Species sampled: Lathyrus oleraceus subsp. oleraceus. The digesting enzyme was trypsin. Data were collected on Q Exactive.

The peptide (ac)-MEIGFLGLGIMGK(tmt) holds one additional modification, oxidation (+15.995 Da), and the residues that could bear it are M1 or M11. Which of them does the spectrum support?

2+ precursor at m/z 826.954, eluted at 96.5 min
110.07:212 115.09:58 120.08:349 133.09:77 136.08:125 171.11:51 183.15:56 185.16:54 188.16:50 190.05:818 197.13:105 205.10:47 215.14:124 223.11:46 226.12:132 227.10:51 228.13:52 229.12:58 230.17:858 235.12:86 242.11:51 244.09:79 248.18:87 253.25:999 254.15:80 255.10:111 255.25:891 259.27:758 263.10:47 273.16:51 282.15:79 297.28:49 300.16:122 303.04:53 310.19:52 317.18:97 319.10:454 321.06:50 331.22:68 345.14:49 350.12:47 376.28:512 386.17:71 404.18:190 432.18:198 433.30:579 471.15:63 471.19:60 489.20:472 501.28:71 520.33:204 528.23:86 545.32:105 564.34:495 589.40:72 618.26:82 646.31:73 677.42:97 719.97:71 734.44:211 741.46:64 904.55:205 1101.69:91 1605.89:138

Localized to M1: (ac)-M(ox)EIGFLGLGIMGK(tmt). The signal assigned to b1 at 190.05, b4 at 489.20 and y3 at 564.34 is compatible with M1 and not with M11.

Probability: 0.99
Assignments: 376.28 = y1 | 433.30 = y2 | 564.34 = y3 | 677.42 = y4 | 734.44 = y5 | 904.55 = y7 | 190.05 = b1 | 319.10 = b2 | 432.18 = b3 | 489.20 = b4 | 255.10 = b2-CH4SO | 471.19 = b4-H2O | 618.26 = b5-H2O | 404.18 = a3 | 228.13 = GLG internal | 282.15 = EIG-H2O internal | 300.16 = EIG internal | 120.08 = imm(F) | 230.17 = whole tag